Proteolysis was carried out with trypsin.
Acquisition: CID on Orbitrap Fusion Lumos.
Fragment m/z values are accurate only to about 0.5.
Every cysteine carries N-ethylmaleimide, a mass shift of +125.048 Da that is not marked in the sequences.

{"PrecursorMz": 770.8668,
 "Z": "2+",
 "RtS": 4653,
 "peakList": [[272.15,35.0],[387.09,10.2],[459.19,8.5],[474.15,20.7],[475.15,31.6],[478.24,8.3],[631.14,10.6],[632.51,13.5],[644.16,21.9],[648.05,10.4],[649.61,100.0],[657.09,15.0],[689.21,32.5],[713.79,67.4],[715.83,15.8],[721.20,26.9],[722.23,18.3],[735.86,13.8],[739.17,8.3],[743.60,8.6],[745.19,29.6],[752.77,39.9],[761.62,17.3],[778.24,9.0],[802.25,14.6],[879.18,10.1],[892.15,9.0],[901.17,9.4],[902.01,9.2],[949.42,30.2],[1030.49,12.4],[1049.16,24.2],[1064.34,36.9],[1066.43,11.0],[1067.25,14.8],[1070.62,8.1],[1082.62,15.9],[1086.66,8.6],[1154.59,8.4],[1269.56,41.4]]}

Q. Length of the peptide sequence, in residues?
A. It contains 14 residues.

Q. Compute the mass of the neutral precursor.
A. 1539.719 Da, where the mass equals 2 times (m/z − 1.00728).

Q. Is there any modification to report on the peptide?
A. No, none.

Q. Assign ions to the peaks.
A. 272.15 [y2], 387.09 [y3], 474.15 [y4], 644.16 [y6], 745.19 [y7], 892.15 [y8], 949.42 [y9], 475.15 [y9^2], 1064.34 [y10], 1067.25 [b10], 1154.59 [b11], 1269.56 [b12], 459.19 [b4-H2O], 631.14 [b6-H2O], 778.24 [b7-H2O], 879.18 [b8-H2O], 761.62 [p-H2O^2]

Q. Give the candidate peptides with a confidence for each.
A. EFTVDGFTGISDPR
Confidence: 0.99